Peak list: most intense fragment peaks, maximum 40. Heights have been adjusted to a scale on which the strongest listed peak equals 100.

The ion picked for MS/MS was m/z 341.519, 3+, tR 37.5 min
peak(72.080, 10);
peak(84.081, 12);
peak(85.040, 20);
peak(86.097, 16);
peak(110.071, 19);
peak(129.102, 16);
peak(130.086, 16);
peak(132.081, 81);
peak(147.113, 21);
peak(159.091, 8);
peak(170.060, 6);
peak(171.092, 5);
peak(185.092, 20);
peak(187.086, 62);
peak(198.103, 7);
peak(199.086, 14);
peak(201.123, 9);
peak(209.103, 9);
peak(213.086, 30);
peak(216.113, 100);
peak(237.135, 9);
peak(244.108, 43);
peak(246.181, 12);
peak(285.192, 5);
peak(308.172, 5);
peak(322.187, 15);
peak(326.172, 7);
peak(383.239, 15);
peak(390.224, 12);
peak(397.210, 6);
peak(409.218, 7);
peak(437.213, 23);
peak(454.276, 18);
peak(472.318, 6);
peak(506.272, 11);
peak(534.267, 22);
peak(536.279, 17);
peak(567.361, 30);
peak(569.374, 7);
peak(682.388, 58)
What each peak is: imm. V (72.080), imm. K-NH3 (84.081), imm. L/I (86.097), imm. H (110.071), y1-H2O (129.102), y1-NH3 (130.086), y1 (147.113), imm. W (159.091), internal-PD-CO (185.092), internal-AH (209.103), internal-PD (213.086), a2 (216.113), internal-HV (237.135), b2 (244.108), y2 (246.181), internal-AHV (308.172), internal-LAH (322.187), internal-PDL (326.172), y3 (383.239), y7 2+ (390.224), internal-PDLA (397.210), internal-DLAH (437.213), y4 (454.276), internal-PDLAH (534.267), y5 (567.361), y6 (682.388)
Peptide: GWPDLAHVK (high)
Modifications: none
Intensity explained: 68%
Bond coverage: 7 of 8
Protein match: alpha-glucosidase (SMACR_08660, A0A8S8ZKC9)
Residues: 284-292
Measured neutral mass: 1021.535 Da
Peptide ends: one end was not made by the enzyme

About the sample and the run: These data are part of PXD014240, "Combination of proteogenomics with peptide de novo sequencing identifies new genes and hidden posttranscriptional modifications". Sample from Sordaria macrospora. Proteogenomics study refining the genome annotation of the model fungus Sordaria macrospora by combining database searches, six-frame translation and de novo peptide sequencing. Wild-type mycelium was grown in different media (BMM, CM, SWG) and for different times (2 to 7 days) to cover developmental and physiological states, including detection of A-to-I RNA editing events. Sample conditions: strain: R19027 (wild type); genotype: wild type; genome: PRJNA391581; material: mycelium; time: 7 days; medium: BMM liquid medium; method: trypsin digestion, pH 8. Digested with trypsin.